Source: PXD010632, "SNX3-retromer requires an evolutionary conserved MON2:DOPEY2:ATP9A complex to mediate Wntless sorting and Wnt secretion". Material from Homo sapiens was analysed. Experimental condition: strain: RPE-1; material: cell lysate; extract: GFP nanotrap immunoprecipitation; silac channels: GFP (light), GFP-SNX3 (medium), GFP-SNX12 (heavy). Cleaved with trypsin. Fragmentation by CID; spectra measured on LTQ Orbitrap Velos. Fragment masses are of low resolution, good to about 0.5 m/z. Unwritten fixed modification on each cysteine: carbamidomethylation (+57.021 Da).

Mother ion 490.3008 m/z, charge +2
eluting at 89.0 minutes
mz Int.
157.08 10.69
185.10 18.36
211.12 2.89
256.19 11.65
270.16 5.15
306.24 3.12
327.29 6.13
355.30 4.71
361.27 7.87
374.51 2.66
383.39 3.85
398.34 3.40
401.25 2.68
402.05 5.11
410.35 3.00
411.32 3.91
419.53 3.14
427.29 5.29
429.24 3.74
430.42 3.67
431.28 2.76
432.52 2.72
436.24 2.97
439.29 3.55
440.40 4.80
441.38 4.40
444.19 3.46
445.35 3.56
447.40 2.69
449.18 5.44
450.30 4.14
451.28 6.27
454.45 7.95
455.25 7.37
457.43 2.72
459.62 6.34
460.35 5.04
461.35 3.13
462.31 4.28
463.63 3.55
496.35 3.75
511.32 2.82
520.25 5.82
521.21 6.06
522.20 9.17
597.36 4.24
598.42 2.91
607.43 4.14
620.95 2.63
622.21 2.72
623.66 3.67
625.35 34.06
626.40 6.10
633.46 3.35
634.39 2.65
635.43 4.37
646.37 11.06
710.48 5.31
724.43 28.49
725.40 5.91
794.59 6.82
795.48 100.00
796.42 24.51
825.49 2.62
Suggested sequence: ALAVELLDK[Label:13C(6)15N(2)]
Assignment confidence: 99%
Other possibilities: none in contention
Modified residues: a heavy SILAC label on K9
Monoisotopic mass: 978.5841 Da
Explained intensity: 57%
Bond coverage: 7 of 8
From protein: Mitogen-activated protein kinase kinase kinase kinase 5 (MAP4K5, Q9Y4K4)
Protein positions: 285-293
Stretches of unproven order: A1-L2
Fragment matches:
- a2, 157.08
- b2, 185.10
- b3, 256.19
- y2, 270.16
- b4, 355.30
- y3, 383.39
- y4, 496.35
- b6, 597.36
- y5-H2O, 607.43
- y5, 625.35
- y5 M+1, 626.40
- b7, 710.48
- y6, 724.43
- y6 M+1, 725.40
- y7, 795.48
- y7 M+1, 796.42
- b8, 825.49